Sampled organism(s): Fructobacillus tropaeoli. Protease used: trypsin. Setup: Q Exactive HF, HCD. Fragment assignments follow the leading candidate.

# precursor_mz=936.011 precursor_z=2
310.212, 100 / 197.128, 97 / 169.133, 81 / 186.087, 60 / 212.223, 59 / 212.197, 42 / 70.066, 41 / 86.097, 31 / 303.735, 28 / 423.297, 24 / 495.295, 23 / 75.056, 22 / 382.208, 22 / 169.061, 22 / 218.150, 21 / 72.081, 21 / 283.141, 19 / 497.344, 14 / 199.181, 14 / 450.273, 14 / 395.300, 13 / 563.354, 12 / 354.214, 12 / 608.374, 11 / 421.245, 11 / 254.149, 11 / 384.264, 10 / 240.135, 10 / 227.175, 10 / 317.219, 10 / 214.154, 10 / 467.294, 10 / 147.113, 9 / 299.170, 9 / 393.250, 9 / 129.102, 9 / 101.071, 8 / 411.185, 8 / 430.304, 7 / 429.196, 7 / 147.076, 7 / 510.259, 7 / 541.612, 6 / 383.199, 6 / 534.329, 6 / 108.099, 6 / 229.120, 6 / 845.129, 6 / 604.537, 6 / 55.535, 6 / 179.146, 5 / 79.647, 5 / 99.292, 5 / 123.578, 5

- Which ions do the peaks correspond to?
  int PVL 310.212; b2 186.087; Imm-P 70.066; Imm-L/I 86.097; int PVLL 423.297; b5 495.295; b4 382.208; b2-NH3 169.061; y2 218.150; Imm-V 72.081; b3 283.141; a4 354.214; b6 608.374; y3 317.219; y1 147.113; y1-H2O 129.102; Imm-Q 101.071; y4 430.304

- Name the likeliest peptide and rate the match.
  GQPVLLGTGSVESSELVAK (very strong, 99%)